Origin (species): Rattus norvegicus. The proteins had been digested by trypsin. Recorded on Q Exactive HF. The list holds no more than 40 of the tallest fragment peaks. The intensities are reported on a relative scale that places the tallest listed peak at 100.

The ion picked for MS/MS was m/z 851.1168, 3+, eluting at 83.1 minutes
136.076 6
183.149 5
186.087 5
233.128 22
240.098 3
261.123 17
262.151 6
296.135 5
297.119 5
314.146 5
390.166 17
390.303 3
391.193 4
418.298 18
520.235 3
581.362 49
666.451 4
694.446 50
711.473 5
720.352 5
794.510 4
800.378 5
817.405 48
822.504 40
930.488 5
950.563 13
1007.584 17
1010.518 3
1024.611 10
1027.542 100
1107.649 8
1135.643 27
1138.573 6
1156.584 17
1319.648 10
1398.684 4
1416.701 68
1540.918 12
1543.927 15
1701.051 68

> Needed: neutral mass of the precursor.
First m/z − 1.00728, then × 3: 2550.329 Da.

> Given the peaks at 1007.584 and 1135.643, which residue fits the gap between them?
The observed gap, 128.059, agrees with the residue mass of glutamine (Q), 128.059.

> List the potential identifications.
* [TMTpro]-LYLQQGQPYEPLPSLEESR - almost certain

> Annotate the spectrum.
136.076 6 Imm-Y
183.149 5 ?
186.087 5 int(QG)
233.128 22 int(PY-CO)
240.098 3 ?
261.123 17 int(PY)
262.151 6 y2
296.135 5 ?
297.119 5 ?
314.146 5 int(QQG)
390.166 17 int(PYE)
390.303 3 a1
391.193 4 y3
418.298 18 b1
520.235 3 y4
581.362 49 b2
666.451 4 a3
694.446 50 b3
711.473 5 ?
720.352 5 y6
794.510 4 a4
800.378 5 y7-NH3
817.405 48 y7
822.504 40 b4
930.488 5 y8
950.563 13 b5
1007.584 17 b6
1010.518 3 y9-NH3
1024.611 10 ?
1027.542 100 y9
1107.649 8 a7
1135.643 27 b7
1138.573 6 y10-H2O
1156.584 17 y10
1319.648 10 y11
1398.684 4 y12-H2O
1416.701 68 y12
1540.918 12 ?
1543.927 15 ?
1701.051 68 ?

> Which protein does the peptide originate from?
Nicotinate phosphoribosyltransferase (Naprt, Q6XQN1), residues 476 to 494 (shared; other genes: 1).

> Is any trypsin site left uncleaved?
It has none.

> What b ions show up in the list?
b1, b2, b3, b4, b5, b6 and b7.

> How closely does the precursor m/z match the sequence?
theoretical_mz=851.1170; error=-0.2 ppm.